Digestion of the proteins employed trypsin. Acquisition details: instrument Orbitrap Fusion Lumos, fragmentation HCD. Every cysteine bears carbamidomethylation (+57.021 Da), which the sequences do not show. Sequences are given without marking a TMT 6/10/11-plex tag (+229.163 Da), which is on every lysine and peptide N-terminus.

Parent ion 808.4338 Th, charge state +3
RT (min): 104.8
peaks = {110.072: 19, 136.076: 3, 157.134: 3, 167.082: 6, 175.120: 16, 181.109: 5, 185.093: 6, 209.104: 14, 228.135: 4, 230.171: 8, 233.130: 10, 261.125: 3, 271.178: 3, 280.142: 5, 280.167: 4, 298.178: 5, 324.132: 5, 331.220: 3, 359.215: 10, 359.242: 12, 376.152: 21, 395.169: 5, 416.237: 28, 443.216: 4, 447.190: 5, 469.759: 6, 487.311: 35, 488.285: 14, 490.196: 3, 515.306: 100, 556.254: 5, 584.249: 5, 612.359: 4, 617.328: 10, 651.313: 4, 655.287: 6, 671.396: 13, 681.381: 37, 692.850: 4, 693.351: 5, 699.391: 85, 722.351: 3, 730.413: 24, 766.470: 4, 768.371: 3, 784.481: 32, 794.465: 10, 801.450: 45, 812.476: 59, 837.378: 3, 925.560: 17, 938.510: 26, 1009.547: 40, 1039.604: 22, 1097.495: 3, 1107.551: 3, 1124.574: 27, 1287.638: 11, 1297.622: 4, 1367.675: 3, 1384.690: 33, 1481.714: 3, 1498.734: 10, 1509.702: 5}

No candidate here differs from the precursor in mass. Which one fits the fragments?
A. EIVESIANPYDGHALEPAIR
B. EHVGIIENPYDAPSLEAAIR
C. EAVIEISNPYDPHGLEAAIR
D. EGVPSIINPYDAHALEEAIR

Candidate D.

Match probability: 99%
Peak identities:
- y1, 175.120
- y3, 359.242
- y4, 488.285
- y5, 617.328
- y6, 730.413
- y7, 801.450
- y8, 938.510
- y8^2, 469.759
- y9, 1009.547
- y10, 1124.574
- y11, 1287.638
- y12, 1384.690
- y12^2, 692.850
- y13, 1498.734
- b1, 359.215
- b2, 416.237
- b3, 515.306
- b4, 612.359
- b5, 699.391
- b6, 812.476
- b7, 925.560
- b8, 1039.604
- y2-NH3, 271.178
- y10-NH3, 1107.551
- y12-NH3, 1367.675
- y13-NH3, 1481.714
- b5-H2O, 681.381
- b6-H2O, 794.465
- a1, 331.220
- a3, 487.311
- a5, 671.396
- a6, 784.481
- int(PS-H2O), 167.082
- int(AH-CO), 181.109
- int(PS), 185.093
- int(AH), 209.104
- int(IN), 228.135
- int(PY-CO), 233.130
- int(PY), 261.125
- int(AHA), 280.142
- int(PSI-H2O), 280.167
- int(PSI), 298.178
- int(DAH), 324.132
- int(PYD), 376.152
- int(DAHA), 395.169
- int(ALEE), 443.216
- int(PYDA), 447.190
- int(NPYD), 490.196
- int(PYDAH), 584.249
- int(PYDAHA), 655.287
- immonium H, 110.072
- immonium Y, 136.076
- whole tag, 230.171
- y12^2 iso1, 693.351